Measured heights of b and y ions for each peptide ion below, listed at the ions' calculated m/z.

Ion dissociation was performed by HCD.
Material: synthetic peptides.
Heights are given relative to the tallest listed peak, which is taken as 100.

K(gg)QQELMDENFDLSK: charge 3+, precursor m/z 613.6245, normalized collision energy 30
741.389: 100 = b5+
967.437: 99 = y8+
628.305: 94 = b4+
723.367: 68 = y6+
1098.477: 38 = y9+
852.410: 34 = y7+
609.324: 31 = y5+
234.145: 25 = y2+
462.256: 24 = y4+
371.204: 22 = b2+
347.229: 20 = y3+
499.262: 19 = b3+
147.113: 17 = y1+
872.429: 17 = b6+
987.456: 11 = b7+
314.656: 10 = b4++
549.742: 6 = y9++
362.187: 3 = y6++

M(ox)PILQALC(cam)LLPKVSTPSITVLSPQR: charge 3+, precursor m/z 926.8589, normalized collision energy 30
1097.631: 100 = y10+
358.180: 57 = b3+
805.467: 56 = y15++
1285.711: 51 = y12+
1609.927: 44 = y15+
1211.198: 42 = y22++
245.095: 41 = b2+
800.462: 30 = y7+
1090.627: 30 = y20++
1154.656: 29 = y21++
471.264: 25 = b4+
1384.779: 25 = y13+
600.346: 24 = y5+
699.415: 24 = y6+
783.443: 23 = b7+
998.567: 22 = y18++
487.262: 19 = y4+
1198.679: 18 = y11+
1169.642: 16 = b10+
599.322: 15 = b5+
1055.109: 14 = y19++
1146.657: 14 = b21++
175.119: 13 = y1+
400.230: 13 = y3+
549.319: 13 = y10++
670.359: 13 = b6+
943.474: 13 = b8+
1000.579: 12 = y9+
1267.741: 12 = y23++
862.009: 9 = y16++
790.949: 8 = b14++
913.547: 8 = y8+
756.941: 6 = y14++
1316.267: 6 = y24++
747.433: 4 = b13++
1580.890: 3 = b14+
841.473: 2 = b15++

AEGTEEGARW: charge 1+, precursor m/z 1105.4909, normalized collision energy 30
905.411: 100 = y8+
489.257: 88 = y4+
618.299: 55 = y5+
901.401: 40 = b9+
361.198: 9 = y2+
617.241: 9 = b6+
258.108: 8 = b3+
488.199: 8 = b5+
745.300: 7 = b8+
359.156: 5 = b4+
674.263: 5 = b7+
747.342: 5 = y6+
201.087: 4 = b2+

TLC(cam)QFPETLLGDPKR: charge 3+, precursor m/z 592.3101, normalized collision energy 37
400.267: 100 = y3+
1125.626: 43 = y10+
572.315: 37 = y5+
685.399: 34 = y6+
175.119: 23 = y1+
899.531: 19 = y8+
215.139: 14 = b2+
798.483: 14 = y7+
563.317: 13 = y10++
1272.695: 9 = y11+
1028.573: 8 = y9+
515.294: 7 = y4+
200.637: 6 = y3++
343.203: 5 = y6++
375.170: 5 = b3+
636.851: 5 = y11++
650.297: 5 = b5+
503.228: 3 = b4+
258.150: 2 = y4++
450.269: 1 = y8++

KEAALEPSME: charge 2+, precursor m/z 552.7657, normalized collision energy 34
148.060: 100 = y1+
279.101: 67 = y2+
642.346: 64 = b6+
463.186: 55 = y4+
826.430: 35 = b8+
513.303: 29 = b5+
400.219: 12 = b4+
258.145: 11 = b2+
366.133: 11 = y3+
329.182: 10 = b3+
957.471: 8 = b9+
592.228: 3 = y5+
739.398: 3 = b7+
321.676: 2 = b6++
370.203: 2 = b7++
413.719: 2 = b8++